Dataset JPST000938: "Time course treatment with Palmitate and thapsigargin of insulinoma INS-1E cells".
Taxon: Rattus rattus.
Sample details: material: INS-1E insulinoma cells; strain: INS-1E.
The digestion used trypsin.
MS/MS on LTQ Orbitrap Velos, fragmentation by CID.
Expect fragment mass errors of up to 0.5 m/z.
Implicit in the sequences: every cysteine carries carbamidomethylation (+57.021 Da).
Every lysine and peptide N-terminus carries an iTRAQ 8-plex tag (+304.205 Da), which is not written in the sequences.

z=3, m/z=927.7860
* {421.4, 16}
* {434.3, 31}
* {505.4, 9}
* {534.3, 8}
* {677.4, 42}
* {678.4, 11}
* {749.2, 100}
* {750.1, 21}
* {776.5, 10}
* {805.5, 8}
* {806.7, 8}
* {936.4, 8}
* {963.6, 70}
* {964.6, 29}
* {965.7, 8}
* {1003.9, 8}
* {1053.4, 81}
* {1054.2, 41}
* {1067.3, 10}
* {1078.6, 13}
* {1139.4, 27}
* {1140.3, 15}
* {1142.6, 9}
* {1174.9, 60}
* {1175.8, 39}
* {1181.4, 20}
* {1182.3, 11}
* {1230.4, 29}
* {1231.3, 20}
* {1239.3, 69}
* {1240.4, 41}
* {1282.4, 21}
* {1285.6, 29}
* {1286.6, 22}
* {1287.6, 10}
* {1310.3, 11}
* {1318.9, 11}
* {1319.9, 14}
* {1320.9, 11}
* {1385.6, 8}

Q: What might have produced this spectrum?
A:
1) EAGDVCYADVYRDGTGVVEFVR (high)

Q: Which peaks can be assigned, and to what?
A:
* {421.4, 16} y3
* {434.3, 31} b1
* {505.4, 9} b2
* {534.3, 8} a3
* {677.4, 42} b4
* {678.4, 11} b4 M+1
* {749.2, 100} y13²⁺
* {750.1, 21} ?
* {776.5, 10} b5
* {805.5, 8} y7
* {806.7, 8} y14²⁺
* {936.4, 8} b6
* {963.6, 70} y9
* {964.6, 29} y9 M+1
* {965.7, 8} ?
* {1003.9, 8} y17²⁺
* {1053.4, 81} y18²⁺
* {1054.2, 41} ?
* {1067.3, 10} b17²⁺
* {1078.6, 13} y10
* {1139.4, 27} y20²⁺
* {1140.3, 15} ?
* {1142.6, 9} a8
* {1174.9, 60} y21²⁺
* {1175.8, 39} ?
* {1181.4, 20} b19²⁺
* {1182.3, 11} ?
* {1230.4, 29} ?
* {1231.3, 20} ?
* {1239.3, 69} ?
* {1240.4, 41} ?
* {1282.4, 21} ?
* {1285.6, 29} b9
* {1286.6, 22} b9 M+1
* {1287.6, 10} ?
* {1310.3, 11} ?
* {1318.9, 11} ?
* {1319.9, 14} ?
* {1320.9, 11} ?
* {1385.6, 8} ?

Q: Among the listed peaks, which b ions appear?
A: b1, b2, b4, b5, b6, b9, b17 and b19.

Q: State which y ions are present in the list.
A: y3, y7, y9, y10, y13, y14, y17, y18, y20 and y21.